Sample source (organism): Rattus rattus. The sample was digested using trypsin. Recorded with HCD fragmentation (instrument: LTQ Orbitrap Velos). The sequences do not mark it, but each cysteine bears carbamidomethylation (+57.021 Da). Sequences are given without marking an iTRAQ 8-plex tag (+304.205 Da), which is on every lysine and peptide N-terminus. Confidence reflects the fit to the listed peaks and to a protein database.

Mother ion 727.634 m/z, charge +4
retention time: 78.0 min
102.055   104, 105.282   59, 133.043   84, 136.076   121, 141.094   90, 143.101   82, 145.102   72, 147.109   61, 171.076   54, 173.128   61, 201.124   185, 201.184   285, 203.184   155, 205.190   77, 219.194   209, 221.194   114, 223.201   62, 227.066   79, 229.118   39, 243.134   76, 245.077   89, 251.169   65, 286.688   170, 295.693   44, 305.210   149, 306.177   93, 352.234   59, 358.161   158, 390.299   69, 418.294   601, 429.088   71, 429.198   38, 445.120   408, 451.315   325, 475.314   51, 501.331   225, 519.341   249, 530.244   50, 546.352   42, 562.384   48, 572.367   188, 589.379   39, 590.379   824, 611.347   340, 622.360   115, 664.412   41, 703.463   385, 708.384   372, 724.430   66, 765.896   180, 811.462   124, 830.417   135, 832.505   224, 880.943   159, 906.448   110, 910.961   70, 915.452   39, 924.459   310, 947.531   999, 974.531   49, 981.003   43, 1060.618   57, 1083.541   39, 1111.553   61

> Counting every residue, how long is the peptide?
Length: 20 residues.

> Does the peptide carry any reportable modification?
No, none to report.

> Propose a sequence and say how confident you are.
ITALEDISTEDGDRLYSLCK (near certain)

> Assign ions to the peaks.
102.055: Imm-E | 133.043: Imm-C(cam) | 136.076: Imm-Y | 173.128: int. IS-CO | 201.124: int. IS | 227.066: int. ED-H2O | 229.118: int. DI | 243.134: int. LE | 245.077: int. ED | 305.210: cleaved tag | 306.177: y2++ | 358.161: int. LED | 390.299: a1 | 418.294: b1 | 429.198: int. ALED | 451.315: y1 | 501.331: b2-H2O | 519.341: b2 | 562.384: a3 | 572.367: b3-H2O | 590.379: b3 | 611.347: y2 | 622.360: y7++ | 703.463: b4 | 708.384: y9++ | 724.430: y3 | 765.896: y10++ | 811.462: y4 | 830.417: y11++ | 832.505: b5 | 880.943: y12++ | 910.961: b14++ | 915.452: y13-H2O++ | 924.459: y13++ | 947.531: b6 | 974.531: y5 | 981.003: y14++ | 1060.618: b7 | 1083.541: b17-H2O++

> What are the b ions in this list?
b1, b2, b3, b4, b5, b6, b7 and b14.

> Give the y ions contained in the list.
y1, y2, y3, y4, y5, y7, y9, y10, y11, y12, y13 and y14.